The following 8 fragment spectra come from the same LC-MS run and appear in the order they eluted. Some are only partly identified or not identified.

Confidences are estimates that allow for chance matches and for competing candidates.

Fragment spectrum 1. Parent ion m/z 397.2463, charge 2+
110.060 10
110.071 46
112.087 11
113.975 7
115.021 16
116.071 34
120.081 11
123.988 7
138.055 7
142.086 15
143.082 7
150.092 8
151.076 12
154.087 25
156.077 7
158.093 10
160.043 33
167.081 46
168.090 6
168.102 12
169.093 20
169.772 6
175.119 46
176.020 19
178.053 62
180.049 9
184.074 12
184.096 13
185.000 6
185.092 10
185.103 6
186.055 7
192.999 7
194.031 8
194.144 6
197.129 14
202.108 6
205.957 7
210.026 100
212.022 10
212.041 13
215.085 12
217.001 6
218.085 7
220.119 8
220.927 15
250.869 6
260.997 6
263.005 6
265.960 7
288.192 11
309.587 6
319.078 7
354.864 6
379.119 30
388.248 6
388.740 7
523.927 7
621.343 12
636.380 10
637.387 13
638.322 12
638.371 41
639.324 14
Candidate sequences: no confident match

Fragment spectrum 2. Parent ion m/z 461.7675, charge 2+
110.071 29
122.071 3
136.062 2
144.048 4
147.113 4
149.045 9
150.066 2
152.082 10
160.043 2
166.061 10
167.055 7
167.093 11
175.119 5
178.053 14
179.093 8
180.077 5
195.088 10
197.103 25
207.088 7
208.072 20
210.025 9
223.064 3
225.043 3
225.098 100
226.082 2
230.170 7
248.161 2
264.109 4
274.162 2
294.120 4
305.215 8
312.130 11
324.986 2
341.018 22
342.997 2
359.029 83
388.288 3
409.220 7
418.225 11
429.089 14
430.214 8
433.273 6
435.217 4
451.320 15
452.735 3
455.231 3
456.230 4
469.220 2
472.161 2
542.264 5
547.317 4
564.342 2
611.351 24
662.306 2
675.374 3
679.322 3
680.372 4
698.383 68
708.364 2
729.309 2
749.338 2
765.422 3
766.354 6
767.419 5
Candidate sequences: no confident match

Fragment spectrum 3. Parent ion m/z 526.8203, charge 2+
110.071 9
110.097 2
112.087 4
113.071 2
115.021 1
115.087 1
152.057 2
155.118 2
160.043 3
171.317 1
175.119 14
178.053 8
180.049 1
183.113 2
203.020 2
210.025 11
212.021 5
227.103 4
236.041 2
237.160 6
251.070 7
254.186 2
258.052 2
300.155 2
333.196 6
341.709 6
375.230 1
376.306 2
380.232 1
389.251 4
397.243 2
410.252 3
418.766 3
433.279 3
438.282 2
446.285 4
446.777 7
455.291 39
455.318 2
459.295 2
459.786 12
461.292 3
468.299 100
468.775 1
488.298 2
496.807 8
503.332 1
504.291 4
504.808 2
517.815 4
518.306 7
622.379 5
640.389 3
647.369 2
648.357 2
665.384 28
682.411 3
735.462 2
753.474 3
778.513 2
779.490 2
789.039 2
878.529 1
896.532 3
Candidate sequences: unidentified

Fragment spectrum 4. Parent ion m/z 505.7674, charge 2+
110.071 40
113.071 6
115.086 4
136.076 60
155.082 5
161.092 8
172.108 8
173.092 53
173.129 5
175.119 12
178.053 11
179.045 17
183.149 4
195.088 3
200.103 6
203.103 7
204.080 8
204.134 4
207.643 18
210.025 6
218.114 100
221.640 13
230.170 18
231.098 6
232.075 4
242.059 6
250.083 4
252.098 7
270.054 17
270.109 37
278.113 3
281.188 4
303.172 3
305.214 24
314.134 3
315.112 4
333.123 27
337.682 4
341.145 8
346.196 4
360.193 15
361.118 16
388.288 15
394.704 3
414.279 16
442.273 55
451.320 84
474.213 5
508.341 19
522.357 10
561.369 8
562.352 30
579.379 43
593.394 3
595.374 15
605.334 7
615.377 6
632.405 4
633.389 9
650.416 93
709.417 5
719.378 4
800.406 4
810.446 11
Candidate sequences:
* [Acetyl]-M[Oxidation]GNAAGK[TMTpro] (about even)
Annotation:
| m/z | ion |
|---|---|
| 650.416 | y(4) |
| 451.320 | y(1) |
| 579.379 | y(3) |
| 562.352 | y(3)-NH3 |
| 333.123 | a(3) |
| 305.214 | whole tag |
| 508.341 | y(2) |
| 361.118 | b(3) |
| 633.389 | y(4)-NH3 |
| 561.369 | y(3)-H2O |
| 200.103 | internal-AAG |
| 632.405 | y(4)-H2O |

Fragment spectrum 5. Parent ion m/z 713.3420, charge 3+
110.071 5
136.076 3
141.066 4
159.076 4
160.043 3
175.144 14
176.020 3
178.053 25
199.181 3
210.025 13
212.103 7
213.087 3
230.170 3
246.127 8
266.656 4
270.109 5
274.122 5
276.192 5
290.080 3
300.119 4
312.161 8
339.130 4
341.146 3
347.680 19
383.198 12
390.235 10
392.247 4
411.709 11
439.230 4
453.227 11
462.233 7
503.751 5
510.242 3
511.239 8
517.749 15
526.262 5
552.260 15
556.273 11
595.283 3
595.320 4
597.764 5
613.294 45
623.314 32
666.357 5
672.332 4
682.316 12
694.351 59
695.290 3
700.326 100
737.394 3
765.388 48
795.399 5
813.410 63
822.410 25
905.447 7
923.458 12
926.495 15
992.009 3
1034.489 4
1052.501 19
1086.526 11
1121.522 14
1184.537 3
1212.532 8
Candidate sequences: unidentified

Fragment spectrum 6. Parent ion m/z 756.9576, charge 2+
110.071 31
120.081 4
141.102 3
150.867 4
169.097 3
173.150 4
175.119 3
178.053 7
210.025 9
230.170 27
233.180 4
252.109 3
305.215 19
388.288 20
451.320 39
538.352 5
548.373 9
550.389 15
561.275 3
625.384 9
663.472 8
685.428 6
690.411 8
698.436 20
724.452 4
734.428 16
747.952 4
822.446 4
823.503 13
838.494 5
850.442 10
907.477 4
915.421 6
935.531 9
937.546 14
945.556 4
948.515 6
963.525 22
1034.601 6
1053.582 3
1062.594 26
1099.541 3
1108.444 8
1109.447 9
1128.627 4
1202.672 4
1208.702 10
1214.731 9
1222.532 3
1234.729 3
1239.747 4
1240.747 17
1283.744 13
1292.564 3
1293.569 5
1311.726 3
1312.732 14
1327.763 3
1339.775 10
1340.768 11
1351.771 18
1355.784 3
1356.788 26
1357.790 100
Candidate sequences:
* [TMTpro]-SNALC[Carbamidomethyl]LVK[TMTpro] (about even)
Annotation:
| m/z | ion |
|---|---|
| 451.320 | y(1) |
| 1062.594 | b(7) |
| 963.525 | b(6) |
| 305.215 | whole tag |
| 550.389 | y(2) |
| 823.503 | y(4) |
| 850.442 | b(5) |
| 935.531 | a(6) |
| 690.411 | b(4) |
| 663.472 | y(3) |
| 1034.601 | a(7) |
| 822.446 | a(5) |
| 747.952 | parent-H2O²⁺ |

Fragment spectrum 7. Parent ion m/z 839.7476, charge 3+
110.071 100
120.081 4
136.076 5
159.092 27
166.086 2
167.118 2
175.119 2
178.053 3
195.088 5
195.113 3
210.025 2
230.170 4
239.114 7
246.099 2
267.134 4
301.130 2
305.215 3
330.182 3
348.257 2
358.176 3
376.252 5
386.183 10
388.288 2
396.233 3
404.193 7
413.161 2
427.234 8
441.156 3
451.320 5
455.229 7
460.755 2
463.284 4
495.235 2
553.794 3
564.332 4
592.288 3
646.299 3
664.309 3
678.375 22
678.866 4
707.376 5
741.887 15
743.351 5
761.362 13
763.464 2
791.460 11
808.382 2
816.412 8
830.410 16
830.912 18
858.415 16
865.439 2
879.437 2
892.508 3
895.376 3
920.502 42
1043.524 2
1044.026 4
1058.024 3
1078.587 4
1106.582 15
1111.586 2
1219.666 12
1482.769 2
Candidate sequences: unassigned

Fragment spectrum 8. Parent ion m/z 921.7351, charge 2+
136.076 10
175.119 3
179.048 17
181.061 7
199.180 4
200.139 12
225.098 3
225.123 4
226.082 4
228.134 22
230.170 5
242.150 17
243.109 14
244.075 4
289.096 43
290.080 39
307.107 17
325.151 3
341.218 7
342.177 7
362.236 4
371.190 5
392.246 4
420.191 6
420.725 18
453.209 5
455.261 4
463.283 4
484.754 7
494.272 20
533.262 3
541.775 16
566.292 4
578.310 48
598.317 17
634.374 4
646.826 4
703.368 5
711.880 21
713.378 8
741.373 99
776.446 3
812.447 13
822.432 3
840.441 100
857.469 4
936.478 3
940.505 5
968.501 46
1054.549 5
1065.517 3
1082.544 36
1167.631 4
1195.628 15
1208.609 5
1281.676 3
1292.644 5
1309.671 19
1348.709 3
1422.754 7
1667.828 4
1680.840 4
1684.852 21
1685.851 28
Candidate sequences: unidentified

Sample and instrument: Species in the dataset: Acyrthosiphon pisum and Mus musculus. Sample details: material: tissue membrane protein fraction (pooled TMT mix of six tissues); tmt channels: kidney, heart, brain, liver, brown adipose tissue, white adipose tissue (2 replicates each), tissue mixture; extract: SDC-ACE enriched de-palmitoylated peptides; method: TMTpro labelling, high pH RP fractionation, Orbitrap Exploris 480, HCD; fraction: high pH fraction 05. The protease here was trypsin. Precursor fragmentation: HCD.